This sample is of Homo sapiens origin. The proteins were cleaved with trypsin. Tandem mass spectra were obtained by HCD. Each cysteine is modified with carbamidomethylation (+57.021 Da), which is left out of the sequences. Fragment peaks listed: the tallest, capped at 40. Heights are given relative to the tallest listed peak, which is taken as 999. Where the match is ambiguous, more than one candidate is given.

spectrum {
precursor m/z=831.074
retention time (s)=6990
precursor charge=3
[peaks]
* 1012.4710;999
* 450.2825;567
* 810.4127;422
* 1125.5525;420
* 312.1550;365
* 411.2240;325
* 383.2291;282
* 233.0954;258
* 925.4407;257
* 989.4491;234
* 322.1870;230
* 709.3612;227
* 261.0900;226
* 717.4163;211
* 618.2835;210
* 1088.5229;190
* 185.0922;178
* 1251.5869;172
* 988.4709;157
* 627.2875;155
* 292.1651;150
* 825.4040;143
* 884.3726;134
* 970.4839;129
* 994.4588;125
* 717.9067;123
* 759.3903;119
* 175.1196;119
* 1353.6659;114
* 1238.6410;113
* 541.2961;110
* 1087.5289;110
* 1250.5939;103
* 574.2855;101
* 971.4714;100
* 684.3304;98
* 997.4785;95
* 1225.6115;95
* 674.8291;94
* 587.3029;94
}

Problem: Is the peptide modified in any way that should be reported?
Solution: Nope.

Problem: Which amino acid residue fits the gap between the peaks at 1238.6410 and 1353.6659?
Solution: The gap comes to 115.0249. The residue that fits is aspartate (D), residue mass 115.0269.

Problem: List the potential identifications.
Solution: EMYKTDLEKDIISDTSGDFRK - confident, 99%

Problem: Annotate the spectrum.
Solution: y3 at 450.2825 | y6 at 709.3612 | y7 at 810.4127 | y8 at 925.4407 | y9 at 1012.4710 | y10 at 1125.5525 | y11 at 1238.6410 | y12 at 1353.6659 | y17^2+ at 970.4839 | b2 at 261.0900 | b10^2+ at 627.2875 | y9-18 at 994.4588 | b10-18^2+ at 618.2835 | b11-18^2+ at 674.8291 | a2 at 233.0954 | parent-17^3+ at 825.4040 | internal YK at 292.1651

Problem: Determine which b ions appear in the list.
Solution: b2 and b10.

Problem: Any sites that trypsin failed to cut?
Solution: 3, namely after K4, K9 and R20.

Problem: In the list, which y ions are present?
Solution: y3, y6, y7, y8, y9, y10, y11, y12 and y17.